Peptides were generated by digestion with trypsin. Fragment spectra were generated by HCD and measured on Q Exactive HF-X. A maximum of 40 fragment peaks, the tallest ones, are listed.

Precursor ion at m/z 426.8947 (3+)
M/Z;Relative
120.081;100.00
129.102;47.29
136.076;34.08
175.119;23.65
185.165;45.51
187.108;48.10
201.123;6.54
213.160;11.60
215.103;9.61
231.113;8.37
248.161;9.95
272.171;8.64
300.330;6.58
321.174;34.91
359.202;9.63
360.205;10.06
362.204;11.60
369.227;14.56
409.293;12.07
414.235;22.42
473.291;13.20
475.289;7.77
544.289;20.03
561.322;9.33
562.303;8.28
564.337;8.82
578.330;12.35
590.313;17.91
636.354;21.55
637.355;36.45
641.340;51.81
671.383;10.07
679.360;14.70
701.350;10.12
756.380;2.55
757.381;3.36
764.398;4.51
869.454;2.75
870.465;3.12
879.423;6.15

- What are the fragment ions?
  immonium F at 120.081 | y1-H2O at 129.102 | y2 at 248.161 | y3 at 362.204 | b4 at 414.235 | y4 at 475.289 | y5 at 590.313 | y6-NH3 at 701.350

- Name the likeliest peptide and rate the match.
  KLGDFQDLNTK
Assignment confidence: confident, 99%

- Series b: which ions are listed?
  b4.